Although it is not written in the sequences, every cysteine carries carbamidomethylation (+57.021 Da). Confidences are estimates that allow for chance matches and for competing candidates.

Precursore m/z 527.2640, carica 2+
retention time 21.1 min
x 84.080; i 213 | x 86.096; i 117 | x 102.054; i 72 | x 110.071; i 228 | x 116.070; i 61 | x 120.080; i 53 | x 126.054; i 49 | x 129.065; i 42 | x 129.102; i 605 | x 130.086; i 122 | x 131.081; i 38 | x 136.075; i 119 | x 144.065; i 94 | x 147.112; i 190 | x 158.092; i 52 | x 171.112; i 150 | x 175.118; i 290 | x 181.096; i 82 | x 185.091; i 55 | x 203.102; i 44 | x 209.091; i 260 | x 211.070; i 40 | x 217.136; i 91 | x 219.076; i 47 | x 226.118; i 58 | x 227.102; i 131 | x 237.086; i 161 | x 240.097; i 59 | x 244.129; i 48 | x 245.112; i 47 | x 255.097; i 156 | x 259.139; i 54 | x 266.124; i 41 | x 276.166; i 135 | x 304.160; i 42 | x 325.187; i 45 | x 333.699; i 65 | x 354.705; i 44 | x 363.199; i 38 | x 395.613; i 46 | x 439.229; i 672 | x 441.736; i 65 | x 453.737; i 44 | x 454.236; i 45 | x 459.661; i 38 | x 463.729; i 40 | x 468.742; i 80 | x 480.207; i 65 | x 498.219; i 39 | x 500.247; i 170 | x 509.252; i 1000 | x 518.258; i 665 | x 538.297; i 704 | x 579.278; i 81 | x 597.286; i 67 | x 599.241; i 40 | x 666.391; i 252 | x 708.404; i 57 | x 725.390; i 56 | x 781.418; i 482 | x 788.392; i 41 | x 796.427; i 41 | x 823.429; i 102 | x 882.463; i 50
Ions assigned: none
Best match: not identified
Neutral mass: 1052.513 Da

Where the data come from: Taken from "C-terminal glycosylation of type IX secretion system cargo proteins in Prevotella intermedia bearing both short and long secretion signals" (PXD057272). The sample material stems from Prevotella intermedia ATCC 25611 = DSM 20706. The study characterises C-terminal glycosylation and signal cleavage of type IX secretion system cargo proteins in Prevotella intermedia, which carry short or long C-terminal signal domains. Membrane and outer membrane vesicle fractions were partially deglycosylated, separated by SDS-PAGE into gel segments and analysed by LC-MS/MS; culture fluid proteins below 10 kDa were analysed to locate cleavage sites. Conditions of this sample: strain: ATCC 25611; medium: brain-heart infusion and tryptic soy broth with hemin, vitamin K and cysteine; time: 24 h growth. Protease: trypsin. Tandem mass spectra were obtained on Orbitrap Fusion Lumos.